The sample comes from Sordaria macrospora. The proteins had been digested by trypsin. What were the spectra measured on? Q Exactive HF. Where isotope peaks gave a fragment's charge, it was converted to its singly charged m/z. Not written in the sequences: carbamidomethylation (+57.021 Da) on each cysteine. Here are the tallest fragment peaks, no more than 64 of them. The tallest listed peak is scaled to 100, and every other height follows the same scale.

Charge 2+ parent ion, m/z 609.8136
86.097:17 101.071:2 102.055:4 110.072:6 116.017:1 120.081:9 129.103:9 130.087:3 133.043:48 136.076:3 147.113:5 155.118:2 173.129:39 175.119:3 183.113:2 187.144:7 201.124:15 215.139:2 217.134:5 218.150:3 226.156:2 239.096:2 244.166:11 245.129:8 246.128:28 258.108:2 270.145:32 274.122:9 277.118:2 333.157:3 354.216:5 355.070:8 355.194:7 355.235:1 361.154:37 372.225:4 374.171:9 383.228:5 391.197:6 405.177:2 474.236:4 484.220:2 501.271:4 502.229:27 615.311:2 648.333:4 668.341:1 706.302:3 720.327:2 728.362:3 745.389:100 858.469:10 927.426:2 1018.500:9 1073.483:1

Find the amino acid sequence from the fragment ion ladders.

The precursor ion (m/z 609.8136, charge 2+) has a neutral mass of 1217.613 Da.

y ions, from the C-terminus, starting at water plus a proton (19.018):
y1 147.113: +128.095 = K
y2 244.166: +97.053 = P
y3 372.225: +128.059 = Q
y4 501.271: +129.046 = E
y5 648.333: +147.062 = F
y6 745.389: +97.056 = P
y7 858.469: +113.080 = L/I
y8 1018.500: +160.031 = C(+57.02)
Last y -> MH+ (whole peptide): 200.12 = possibly L/I + S, or T + V (order not shown)

From the N-terminus, the b series, with one proton (1.007) as its origin:
b2 201.124: +200.117 = possibly L/I + S, or T + V (order not shown)
b3 361.154: +160.030 = C(+57.02)
b4 474.236: +113.082 = L/I

These steps get as far as <gap 200.117>CLPFEQPK, leaving the gaps open. Any L could be I.

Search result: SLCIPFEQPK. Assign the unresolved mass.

SL accounts for the 200.117 gap (calc. 200.116).
Peptide mass: 1217.611 Da (calculated).

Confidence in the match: very high, 99%
Peaks accounted for:
ion	m/z
y6	745.389
imm(C(cam))	133.043
a2	173.129
b3	361.154
int(LC-CO)	246.128
int(PFEQ)	502.229
imm(L/I)	86.097
b2	201.124
y2	244.166
y7	858.469
y1-H2O	129.103
int(PFE)	374.171
y8	1018.500
int(LC)	274.122
imm(F)	120.081
int(PF)	245.129
y3-NH3	355.194
y1	147.113
int(PF-CO)	217.134
y3-H2O	354.216
y5	648.333
b4	474.236
imm(E)	102.055
y4	501.271
y3	372.225
y1-NH3	130.087
a3	333.157
y6-NH3	728.362
b2-H2O	183.113
int(EQ)	258.108
int(FEQ)	405.177
imm(Q)	101.071
y2-H2O	226.156
int(FE)	277.118